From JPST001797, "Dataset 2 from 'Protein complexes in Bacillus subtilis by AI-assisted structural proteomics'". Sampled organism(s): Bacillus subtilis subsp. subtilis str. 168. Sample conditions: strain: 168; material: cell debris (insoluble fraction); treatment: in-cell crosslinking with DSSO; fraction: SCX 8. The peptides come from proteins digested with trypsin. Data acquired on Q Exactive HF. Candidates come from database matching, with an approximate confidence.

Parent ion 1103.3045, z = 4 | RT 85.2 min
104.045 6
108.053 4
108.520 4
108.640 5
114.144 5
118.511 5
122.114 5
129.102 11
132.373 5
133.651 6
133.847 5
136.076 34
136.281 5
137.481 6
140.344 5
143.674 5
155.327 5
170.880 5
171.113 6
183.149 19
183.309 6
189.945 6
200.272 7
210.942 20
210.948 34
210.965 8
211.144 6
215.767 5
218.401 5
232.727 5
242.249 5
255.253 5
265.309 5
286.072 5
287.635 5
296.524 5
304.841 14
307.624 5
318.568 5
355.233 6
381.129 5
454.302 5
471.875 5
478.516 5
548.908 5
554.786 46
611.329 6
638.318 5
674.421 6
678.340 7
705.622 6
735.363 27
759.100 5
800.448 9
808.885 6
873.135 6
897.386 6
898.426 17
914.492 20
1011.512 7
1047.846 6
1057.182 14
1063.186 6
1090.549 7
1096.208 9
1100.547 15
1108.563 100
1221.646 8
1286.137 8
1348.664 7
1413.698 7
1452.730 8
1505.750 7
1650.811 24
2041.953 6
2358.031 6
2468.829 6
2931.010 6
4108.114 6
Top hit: VKESATALNPSM[+15.9949]FQ[+0.9840]GLYLQDQMLKDPTYLPIYGSSELSR isolated at M+2
Est. probability: 0.15
Lower-ranked matches: VKESATALNPSM[+15.9949]FQGLYLQDQ[+0.9840]MLKDPTYLPIYGSSELSR isolated at M+2 [0.10]; VKESATALNPSM[+15.9949]FQGLYLQDQMLKDPTYLPIYGSSELSR isolated at M+3 [0.10]; VKESATALNPSM[+15.9949]FQGLYLQ[+0.9840]DQMLKDPTYLPIYGSSELSR isolated at M+2 [0.10]
Assignments for the first candidate: {"imm. Y": 136.076, "int(GL)": 171.113, "b2-NH3": 211.144, "y10²⁺": 554.786, "y11²⁺": 611.329, "y6": 678.340, "y7": 735.363, "b8": 800.448, "y8": 898.426, "b9": 914.492, "y9": 1011.512, "b28³⁺": 1063.186, "y10-H2O": 1090.549, "y10": 1108.563, "y11": 1221.646, "b25²⁺": 1413.698, "b29²⁺": 1650.811}